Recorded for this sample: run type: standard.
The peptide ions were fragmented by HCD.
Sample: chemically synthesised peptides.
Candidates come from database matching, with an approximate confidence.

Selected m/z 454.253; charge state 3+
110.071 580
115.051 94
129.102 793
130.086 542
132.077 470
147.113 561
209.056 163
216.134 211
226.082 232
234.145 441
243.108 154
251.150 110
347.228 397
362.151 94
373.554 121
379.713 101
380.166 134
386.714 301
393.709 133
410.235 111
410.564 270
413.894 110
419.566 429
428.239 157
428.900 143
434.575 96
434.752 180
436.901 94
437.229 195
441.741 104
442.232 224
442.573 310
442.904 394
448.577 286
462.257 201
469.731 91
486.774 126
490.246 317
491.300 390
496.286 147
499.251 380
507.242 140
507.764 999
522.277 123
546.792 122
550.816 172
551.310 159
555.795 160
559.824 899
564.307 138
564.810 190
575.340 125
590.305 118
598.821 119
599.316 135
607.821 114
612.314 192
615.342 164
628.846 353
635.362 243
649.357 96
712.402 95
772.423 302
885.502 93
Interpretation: NQHLRHLDLSK, confident, 99%
Modifications: none
Calculated monoisotopic mass: 1359.7371 Da
Backbone bonds with an ion: 9 of 10
Neutral mass: 1359.737 Da
Peak labels:
y1: 147.113
y2: 234.145
y3: 347.228
y4: 462.257
y5: 575.340
y6: 712.402
y7²⁺: 434.752
y8²⁺: 491.300
y9²⁺: 559.824
y9³⁺: 373.554
b2: 243.108
b3: 380.166
b5: 649.357
b6²⁺: 393.709
b8²⁺: 507.764
b9²⁺: 564.307
b10²⁺: 607.821
y1-H2O: 129.102
y1-NH3: 130.086
y2-H2O: 216.134
y9-H2O²⁺: 550.816
y9-NH3²⁺: 551.310
y10-NH3²⁺: 615.342
b2-NH3: 226.082
b7-NH3²⁺: 441.741
b8-NH3²⁺: 499.251
b9-NH3²⁺: 555.795
b10-H2O²⁺: 598.821
b10-NH3²⁺: 599.316
prec-NH3³⁺: 448.577
internal HL: 251.150
internal RHLD: 522.277
imm(H): 110.071
b9²⁺ M+1: 564.810